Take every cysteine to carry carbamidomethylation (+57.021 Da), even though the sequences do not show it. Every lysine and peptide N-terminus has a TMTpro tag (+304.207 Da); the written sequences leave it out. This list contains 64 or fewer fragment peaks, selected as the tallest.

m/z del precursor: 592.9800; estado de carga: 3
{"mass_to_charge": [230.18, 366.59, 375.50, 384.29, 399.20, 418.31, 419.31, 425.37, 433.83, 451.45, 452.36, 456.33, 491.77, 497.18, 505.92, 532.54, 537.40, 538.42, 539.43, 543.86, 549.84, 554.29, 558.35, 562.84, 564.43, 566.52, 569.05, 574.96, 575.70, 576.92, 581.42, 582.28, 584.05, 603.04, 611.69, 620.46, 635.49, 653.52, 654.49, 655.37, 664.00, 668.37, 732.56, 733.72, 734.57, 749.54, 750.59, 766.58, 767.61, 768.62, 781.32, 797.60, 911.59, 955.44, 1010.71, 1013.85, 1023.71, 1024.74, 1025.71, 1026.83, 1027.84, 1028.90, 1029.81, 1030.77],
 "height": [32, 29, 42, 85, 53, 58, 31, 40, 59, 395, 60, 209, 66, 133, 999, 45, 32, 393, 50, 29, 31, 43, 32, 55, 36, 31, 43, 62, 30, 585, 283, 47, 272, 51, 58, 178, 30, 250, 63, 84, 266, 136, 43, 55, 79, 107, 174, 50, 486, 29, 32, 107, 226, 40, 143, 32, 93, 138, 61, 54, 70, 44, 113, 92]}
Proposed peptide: SFEENVNDSK
Probability: 0.99
Alternatives: none
Modifications: only the fixed ones | Theoretical neutral mass: 1775.9187 Da | Error: -0.3 ppm | Bond coverage: 7 of 9 | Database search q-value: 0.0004 | Organism: Homo sapiens
Annotation: y1 451.45, y2 538.42, y3 653.52, y4 767.61, y4(2+) 384.29, y5(2+) 433.83, b3 668.37, b4 797.60, b5 911.59, b5(2+) 456.33, b6 1010.71, b6(2+) 505.92, b9(2+) 664.00, y3-H2O 635.49, y4-H2O 749.54, y4-NH3 750.59, b6-H2O(2+) 497.18, y1 iso1 452.36, y3 iso1 654.49, y4 iso1 768.62

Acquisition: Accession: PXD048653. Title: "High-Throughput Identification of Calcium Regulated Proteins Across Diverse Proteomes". The sample comes from Homo sapiens. HEK293T lysate mixed with EGTA, CaCl2, MgCl2 or both, heated 42-62 °C, soluble fraction collected; reduced, alkylated, SP3 cleanup, LysC/trypsin digestion, TMTpro labelling, fractionation; Orbitrap Eclipse LC-MS/MS. Conditions of this sample: strain: HEK293T; material: cell lysate, soluble fraction after heating; treatment: thermal gradient 42-62 °C (PISA). Digestion of the proteins employed trypsin. Instrument: Orbitrap Eclipse (fragmentation by CID). The fragment scans are low resolution (about ±0.5 m/z).